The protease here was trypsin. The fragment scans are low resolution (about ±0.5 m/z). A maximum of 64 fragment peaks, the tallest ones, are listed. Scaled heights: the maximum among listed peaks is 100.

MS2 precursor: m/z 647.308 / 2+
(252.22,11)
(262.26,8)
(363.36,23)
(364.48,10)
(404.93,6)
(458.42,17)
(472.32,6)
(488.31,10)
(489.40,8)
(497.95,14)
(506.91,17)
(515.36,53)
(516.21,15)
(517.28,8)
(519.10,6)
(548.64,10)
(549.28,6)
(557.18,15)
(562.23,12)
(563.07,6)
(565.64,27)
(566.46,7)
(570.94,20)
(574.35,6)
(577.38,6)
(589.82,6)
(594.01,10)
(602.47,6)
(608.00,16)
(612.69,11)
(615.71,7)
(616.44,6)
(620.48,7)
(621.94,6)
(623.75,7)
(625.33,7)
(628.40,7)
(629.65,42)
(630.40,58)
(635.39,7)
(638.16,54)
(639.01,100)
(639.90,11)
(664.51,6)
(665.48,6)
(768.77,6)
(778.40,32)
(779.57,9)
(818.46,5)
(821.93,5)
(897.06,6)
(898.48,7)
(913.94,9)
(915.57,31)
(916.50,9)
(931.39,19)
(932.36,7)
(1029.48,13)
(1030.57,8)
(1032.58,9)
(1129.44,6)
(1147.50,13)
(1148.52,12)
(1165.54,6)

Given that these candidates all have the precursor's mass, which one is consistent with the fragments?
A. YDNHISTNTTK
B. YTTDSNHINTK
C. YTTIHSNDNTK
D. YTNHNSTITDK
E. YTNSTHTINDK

D, which is YTNHNSTITDK. For the b and y ions, the match counts are 3 for A, 8 for B, 7 for C, 17 for D and 12 for E.

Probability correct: 0.99
Marked peaks: 262.26 (y2) | 363.36 (y3) | 458.42 (y8(2+)) | 488.31 (a4) | 515.36 (y9(2+)) | 516.21 (b4) | 577.38 (y5) | 630.40 (b5) | 638.16 (precursor-18(2+)) | 778.40 (y7) | 779.57 (y7 M+1) | 818.46 (b7) | 898.48 (y8-17) | 915.57 (y8) | 916.50 (y8 M+1) | 931.39 (b8) | 932.36 (b8 M+1) | 1029.48 (y9) | 1030.57 (y9 M+1) | 1032.58 (b9) | 1129.44 (b10-18) | 1147.50 (b10)